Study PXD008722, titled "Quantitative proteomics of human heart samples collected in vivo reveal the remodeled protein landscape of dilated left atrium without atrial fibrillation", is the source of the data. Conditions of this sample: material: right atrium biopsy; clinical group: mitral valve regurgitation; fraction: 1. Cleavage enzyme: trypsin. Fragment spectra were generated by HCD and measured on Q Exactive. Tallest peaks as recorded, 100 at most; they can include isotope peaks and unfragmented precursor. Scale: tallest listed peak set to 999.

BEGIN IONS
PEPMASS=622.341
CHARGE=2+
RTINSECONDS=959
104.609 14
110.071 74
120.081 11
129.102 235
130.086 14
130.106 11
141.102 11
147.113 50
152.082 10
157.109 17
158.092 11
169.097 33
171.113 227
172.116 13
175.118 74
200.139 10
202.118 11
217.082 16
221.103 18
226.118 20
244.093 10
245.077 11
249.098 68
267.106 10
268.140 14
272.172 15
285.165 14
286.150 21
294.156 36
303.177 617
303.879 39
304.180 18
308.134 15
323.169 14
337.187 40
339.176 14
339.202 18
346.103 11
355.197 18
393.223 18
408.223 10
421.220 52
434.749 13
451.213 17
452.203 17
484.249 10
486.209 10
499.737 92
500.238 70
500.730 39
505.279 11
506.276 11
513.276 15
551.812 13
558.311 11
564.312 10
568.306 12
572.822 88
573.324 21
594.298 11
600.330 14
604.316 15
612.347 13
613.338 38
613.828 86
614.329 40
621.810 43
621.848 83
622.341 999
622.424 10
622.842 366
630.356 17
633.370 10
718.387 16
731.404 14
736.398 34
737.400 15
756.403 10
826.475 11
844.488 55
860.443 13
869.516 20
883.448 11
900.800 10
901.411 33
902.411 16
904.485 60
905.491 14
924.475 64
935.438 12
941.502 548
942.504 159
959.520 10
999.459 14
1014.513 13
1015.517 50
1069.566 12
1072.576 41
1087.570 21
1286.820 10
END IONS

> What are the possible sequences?
RQVEVLTN[Deamidated]QR
Confidence: 99%

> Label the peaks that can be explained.
157.109 (y1-H2O), 158.092 (y1-NH3), 175.118 (y1), 217.082 (internal-TN[Deamidated]), 244.093 (internal-N[Deamidated]Q), 268.140 (b2-NH3), 285.165 (b2), 286.150 (y2-NH3), 303.177 (y2), 304.180 (y2 iso1), 513.276 (b4), 612.347 (b5), 613.338 (prec-H2O^2+), 613.828 (prec-NH3^2+), 614.329 (prec-NH3^2+ iso1), 622.341 (prec^2+), 622.842 (prec^2+ iso1), 731.404 (y6), 826.475 (b7), 860.443 (y7), 924.475 (b8-NH3), 941.502 (b8), 942.504 (b8 iso1), 959.520 (y8), 1069.566 (b9), 1087.570 (y9)

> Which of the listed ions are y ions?
y1, y2, y6, y7, y8 and y9.

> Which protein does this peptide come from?
Desmin (DES, P17661), residues 164 to 173.

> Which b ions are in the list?
b2, b4, b5, b7, b8 and b9.